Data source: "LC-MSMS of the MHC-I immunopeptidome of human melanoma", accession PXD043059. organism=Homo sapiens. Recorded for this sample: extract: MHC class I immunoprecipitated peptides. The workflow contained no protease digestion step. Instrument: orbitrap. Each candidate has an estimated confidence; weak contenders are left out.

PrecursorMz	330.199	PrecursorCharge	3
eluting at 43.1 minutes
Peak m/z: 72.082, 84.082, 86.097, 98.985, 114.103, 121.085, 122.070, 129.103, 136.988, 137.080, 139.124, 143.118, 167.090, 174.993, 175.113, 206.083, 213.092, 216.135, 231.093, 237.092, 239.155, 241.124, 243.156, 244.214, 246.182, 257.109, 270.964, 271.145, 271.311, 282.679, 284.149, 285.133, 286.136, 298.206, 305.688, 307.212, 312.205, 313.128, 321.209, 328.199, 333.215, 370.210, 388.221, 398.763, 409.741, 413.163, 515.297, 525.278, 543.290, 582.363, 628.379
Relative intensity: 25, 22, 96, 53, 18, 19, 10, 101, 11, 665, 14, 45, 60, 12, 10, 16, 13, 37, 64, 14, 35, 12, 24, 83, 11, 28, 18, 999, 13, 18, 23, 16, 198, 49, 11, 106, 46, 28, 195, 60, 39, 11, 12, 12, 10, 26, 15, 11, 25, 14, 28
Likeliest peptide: GLRESISKV (confidence 0.90)
Mods: none
Molecular formula: C42H77N13O14
Theoretical neutral mass: 987.5713 Da
Matched intensity: 9%
Cleavages seen: 4 of 8
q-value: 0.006
Protein match: Importin-9 (IPO9, Q96P70)
Residues: 116-124
Precursor neutral mass: 987.575 Da
Stretches of unproven order: G1-L2, R3-S5, K8-V9
Peaks accounted for:
86.097	imm(L/I)
143.118	a2
333.215	y3
72.082	imm(V)
543.290	b5
84.082	imm(K-NH3)
515.297	a5
525.278	b5-H2O
246.182	y2
409.741	y7^2